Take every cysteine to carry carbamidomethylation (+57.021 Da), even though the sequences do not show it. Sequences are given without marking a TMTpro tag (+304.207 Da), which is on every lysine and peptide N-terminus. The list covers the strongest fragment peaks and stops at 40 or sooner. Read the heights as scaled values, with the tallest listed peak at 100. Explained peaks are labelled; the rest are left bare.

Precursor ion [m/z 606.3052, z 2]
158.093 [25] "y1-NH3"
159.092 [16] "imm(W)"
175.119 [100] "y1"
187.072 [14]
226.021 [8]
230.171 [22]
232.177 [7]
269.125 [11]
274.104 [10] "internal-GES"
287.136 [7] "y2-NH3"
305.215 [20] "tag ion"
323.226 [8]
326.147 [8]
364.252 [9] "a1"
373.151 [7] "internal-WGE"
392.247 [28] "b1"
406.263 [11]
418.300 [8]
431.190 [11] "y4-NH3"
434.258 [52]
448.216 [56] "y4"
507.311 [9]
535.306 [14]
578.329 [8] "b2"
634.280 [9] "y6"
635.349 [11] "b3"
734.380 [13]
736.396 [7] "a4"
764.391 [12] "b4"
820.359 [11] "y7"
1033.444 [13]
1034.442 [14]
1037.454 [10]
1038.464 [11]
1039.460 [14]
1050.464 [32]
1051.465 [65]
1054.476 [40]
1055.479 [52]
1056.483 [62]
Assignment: SWGESGER (0.99)
Share of listed intensity explained: 41%
Bonds covered: 5 of 7
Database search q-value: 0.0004
Protein match: Lanosterol 14-alpha demethylase (Cyp51a1, Q64654)
Protein positions: 185-192
Order not shown by the fragments: S5-E7

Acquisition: This one is from Rattus norvegicus. Recorded for this sample: material: whole brain. Proteolysis was carried out with trypsin. Acquisition details: instrument Orbitrap Fusion, fragmentation HCD.